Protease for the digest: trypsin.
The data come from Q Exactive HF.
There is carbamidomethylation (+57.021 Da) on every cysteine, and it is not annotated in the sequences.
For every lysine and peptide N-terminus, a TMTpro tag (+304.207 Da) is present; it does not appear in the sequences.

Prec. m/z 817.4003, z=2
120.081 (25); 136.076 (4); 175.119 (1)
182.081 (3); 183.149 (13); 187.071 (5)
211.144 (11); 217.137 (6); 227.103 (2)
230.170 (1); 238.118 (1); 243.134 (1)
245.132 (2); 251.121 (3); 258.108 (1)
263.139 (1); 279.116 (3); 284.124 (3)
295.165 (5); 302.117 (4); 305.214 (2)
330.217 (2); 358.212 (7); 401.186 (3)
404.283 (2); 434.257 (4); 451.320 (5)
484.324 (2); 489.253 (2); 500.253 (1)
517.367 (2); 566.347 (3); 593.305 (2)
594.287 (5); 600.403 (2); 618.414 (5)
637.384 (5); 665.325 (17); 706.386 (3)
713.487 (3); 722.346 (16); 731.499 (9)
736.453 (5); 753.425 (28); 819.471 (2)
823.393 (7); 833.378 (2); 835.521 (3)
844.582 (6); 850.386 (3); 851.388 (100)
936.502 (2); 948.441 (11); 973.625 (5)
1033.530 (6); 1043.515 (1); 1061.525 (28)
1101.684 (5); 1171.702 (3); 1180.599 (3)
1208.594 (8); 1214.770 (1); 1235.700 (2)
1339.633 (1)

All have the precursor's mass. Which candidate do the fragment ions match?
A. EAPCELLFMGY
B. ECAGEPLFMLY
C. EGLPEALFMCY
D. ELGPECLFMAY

Result: B, ECAGEPLFMLY. The number of matched b and y ions is 2 for A, 11 for B, 2 for C and 2 for D.

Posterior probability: 99%
Peak identities:
Imm-F: 120.081
Imm-Y: 136.076
y1: 182.081
internal PL-CO: 183.149
internal GE: 187.071
internal PL: 211.144
internal ML-CO: 217.137
internal EP: 227.103
internal ML: 245.132
internal FM-CO: 251.121
internal AGE: 258.108
internal FM: 279.116
internal GEP: 284.124
y2: 295.165
whole tag: 305.214
internal PLF: 358.212
b1: 434.257
internal PLFM: 489.253
b2: 594.287
b3: 665.325
b4: 722.346
a5: 823.393
b5-H2O: 833.378
b5: 851.388
b6: 948.441
a7: 1033.530
b7-H2O: 1043.515
b7: 1061.525
a8: 1180.599
b8: 1208.594
b9: 1339.633